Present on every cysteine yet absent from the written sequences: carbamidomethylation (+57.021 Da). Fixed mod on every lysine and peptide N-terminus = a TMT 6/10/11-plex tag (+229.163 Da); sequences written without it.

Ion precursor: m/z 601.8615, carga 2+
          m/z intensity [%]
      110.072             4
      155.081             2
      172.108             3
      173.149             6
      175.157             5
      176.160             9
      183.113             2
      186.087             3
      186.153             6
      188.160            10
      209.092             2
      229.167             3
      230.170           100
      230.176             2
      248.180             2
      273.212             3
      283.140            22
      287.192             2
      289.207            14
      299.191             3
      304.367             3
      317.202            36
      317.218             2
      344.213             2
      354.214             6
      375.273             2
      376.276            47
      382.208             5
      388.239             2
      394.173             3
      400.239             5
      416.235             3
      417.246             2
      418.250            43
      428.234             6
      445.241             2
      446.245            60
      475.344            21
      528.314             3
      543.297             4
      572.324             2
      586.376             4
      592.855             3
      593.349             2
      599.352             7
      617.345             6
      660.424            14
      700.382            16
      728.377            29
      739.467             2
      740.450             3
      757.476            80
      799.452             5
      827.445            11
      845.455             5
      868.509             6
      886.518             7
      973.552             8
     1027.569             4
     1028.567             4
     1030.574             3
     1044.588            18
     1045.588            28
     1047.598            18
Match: SEPGQVK 0.99
Modifications: only the fixed ones
Calculated monoisotopic mass: 1201.7072 Da
Error: +1.0 ppm
Backbone bonds with an ion: 5 of 6
Protein's organism: Homo sapiens
Precursor neutral mass: 1201.708 Da
Fragment assignments:
230.170  whole tag
757.476  y5
446.245  b2
376.276  y1
418.250  a2
317.202  b1
728.377  b5
283.140  int PGQ
475.344  y2
700.382  a5
660.424  y4
289.207  a1
827.445  b6
886.518  y6
428.234  b2-H2O
868.509  y6-H2O
382.208  int PGQV
799.452  a6
586.376  y3-NH3
543.297  b3
592.855  precursor-H2O^2+
186.087  int GQ
740.450  y5-NH3
593.349  precursor-NH3^2+
155.081  int PG

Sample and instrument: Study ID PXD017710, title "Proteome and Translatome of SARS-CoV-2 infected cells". organism=Homo sapiens. Human cells were infected with SARS-CoV-2 and their proteome and translatome were profiled at 2, 6, 10 and 24 hours after infection. Samples were multiplexed with TMT labelling, with a bridge channel of control sample, and the pooled multiplex was fractionated by high-pH reversed-phase chromatography. The sample: run type: fraction series; material: cells; fraction: 3. Proteins were subjected to digestion with trypsin. Measured on Q Exactive HF (HCD).